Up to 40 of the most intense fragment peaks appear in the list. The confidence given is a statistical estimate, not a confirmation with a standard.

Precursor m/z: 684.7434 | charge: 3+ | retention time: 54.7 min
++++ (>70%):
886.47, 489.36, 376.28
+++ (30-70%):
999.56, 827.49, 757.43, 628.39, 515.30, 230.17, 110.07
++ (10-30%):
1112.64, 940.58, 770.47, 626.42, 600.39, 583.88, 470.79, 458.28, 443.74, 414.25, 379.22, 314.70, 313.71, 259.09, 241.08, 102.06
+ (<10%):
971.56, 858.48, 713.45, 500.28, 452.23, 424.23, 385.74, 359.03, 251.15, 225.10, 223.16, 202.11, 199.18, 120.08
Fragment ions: y1 (376.28), y2 (489.36), y3 (626.42), y3²⁺ (313.71), y4 (713.45), y5 (770.47), y5²⁺ (385.74), y6 (827.49), y6²⁺ (414.25), y7 (940.58), y7²⁺ (470.79), y9²⁺ (583.88), b1 (458.28), b2 (515.30), b3 (628.39), b3²⁺ (314.70), b4 (757.43), b4²⁺ (379.22), b5 (886.47), b5²⁺ (443.74), b6 (999.56), b6²⁺ (500.28), b7 (1112.64), a3 (600.39), a5 (858.48), a6 (971.56), internal-HL-CO (223.16), internal-SH (225.10), internal-EE-H2O (241.08), internal-HL (251.15), internal-EE (259.09), immonium E (102.06), immonium H (110.07), cleaved tag (230.17)
Assignment: (tmt)-K(succ)GLEELLIGGSHLK(tmt) - 90%
Elemental formula: C87[13C]8H160N20[15N]2O27
Intensity explained: 95%
Bonds covered: 13 of 13
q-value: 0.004
From protein: Collagen alpha-1(VI) chain (Col6a1, Q04857)
Species: Mus musculus
Neutral mass: 2051.208 Da

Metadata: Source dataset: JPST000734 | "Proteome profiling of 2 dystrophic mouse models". The sample material stems from Mus musculus. Sample conditions: strain: C57BL/6 background; material: tibialis anterior muscle; health: mixed: healthy and Duchenne muscular dystrophy models; time: 16 weeks of age; multiplexed genotypes: wild type, mdx, mdx52 (3 mice each); fraction: IEF fraction 70. The peptides come from proteins digested with trypsin. MS2 spectra: HCD, acquired on Q Exactive.